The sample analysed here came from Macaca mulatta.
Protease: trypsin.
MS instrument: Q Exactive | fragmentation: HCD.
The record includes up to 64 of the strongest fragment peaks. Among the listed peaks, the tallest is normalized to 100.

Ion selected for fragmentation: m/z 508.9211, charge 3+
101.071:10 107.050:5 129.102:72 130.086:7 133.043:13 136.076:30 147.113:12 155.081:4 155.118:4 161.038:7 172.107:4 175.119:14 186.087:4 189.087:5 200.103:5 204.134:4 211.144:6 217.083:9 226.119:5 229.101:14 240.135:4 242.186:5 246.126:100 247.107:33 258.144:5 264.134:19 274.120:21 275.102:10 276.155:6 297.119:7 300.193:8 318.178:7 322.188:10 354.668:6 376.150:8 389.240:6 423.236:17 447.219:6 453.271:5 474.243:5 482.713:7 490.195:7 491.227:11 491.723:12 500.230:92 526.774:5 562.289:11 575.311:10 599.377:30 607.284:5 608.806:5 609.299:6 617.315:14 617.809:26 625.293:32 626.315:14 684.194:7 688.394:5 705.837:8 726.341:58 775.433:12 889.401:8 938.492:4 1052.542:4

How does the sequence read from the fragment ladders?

For the precursor at m/z 508.9211 in charge state 3+, the neutral mass is 1523.741 Da.

The y series goes from the C-terminus, and its starting value is water plus a proton (19.018):
y1 147.113: +128.095 = K
y2 204.134: +57.021 = G
y3 318.178: +114.044 = N
y4 447.219: +129.041 = E
y5 575.311: +128.092 = K
y6 688.394: +113.083 = L/I
y7 775.433: +87.039 = S
y8 938.492: +163.059 = Y
y9 1052.542: +114.050 = N
Spacing between the final y ion and MH+: 472.21 = an unread stretch

So far the sequence reads <472.21>NYSLKENGK, with masses in place of the unread parts. Read L as L or I.

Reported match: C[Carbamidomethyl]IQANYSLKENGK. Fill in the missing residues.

472.21: C[Carbamidomethyl]IQA, 472.210 by calculation
Calculated mass 1523.740 Da; observed 1523.741 Da.

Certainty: almost certain, 99%
Peaks accounted for: imm Q (101.071), y1-H2O+ (129.102), y1-NH3+ (130.086), a1+ (133.043), imm Y (136.076), y1+ (147.113), y2+ (204.134), a2+ (246.126), b2+ (274.120), y3+ (318.178), y4+ (447.219), y9++ (526.774), y10++ (562.289), y5+ (575.311), y11-H2O++ (617.315), y11-NH3++ (617.809), y11++ (626.315), y6+ (688.394), y7+ (775.433), y8+ (938.492), y9+ (1052.542)